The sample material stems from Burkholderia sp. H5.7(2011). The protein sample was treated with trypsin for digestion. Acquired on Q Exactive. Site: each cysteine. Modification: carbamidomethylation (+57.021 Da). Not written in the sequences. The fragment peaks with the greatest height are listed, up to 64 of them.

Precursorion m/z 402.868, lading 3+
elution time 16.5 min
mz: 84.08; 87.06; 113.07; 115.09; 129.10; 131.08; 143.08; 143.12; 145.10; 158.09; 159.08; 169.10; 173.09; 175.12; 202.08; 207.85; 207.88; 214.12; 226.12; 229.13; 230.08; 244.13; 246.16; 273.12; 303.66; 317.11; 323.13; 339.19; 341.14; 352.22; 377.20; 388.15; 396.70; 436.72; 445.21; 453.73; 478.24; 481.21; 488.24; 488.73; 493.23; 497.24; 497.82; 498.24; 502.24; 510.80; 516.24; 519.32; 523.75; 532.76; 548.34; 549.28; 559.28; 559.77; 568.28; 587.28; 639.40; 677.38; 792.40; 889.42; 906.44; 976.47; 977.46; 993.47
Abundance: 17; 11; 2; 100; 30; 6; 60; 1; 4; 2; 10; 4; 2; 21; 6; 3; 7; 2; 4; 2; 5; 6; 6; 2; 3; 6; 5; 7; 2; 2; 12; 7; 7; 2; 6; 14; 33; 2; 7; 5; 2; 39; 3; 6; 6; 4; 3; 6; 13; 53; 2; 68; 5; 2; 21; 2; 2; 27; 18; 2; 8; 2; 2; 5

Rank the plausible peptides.
AAASNDKATMAR
Est. probability: 99%

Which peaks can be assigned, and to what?
ion	m/z
imm K-NH3	84.08
imm N	87.06
a2	115.09
AS-CO internal	131.08
b2	143.08
AT-CO internal	145.10
y1-NH3	158.09
AS internal	159.08
AT internal	173.09
y1	175.12
SN internal	202.08
b3	214.12
y2-NH3	229.13
ND internal	230.08
DK internal	244.13
y2	246.16
ASN internal	273.12
SND internal	317.11
y6++	339.19
y3	377.20
ASND internal	388.15
y7++	396.70
y8-NH3++	445.21
y8++	453.73
y4	478.24
y9-H2O++	488.24
y9-NH3++	488.73
y9++	497.24
y10-H2O++	523.75
y10++	532.76
y5	549.28
y11-H2O++	559.28
y11-NH3++	559.77
y11++	568.28
y6	677.38
y7	792.40
y8-NH3	889.42

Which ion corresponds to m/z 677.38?
That peak, m/z 677.38, is y6: the last 6 residues (KATMAR), charge 1+.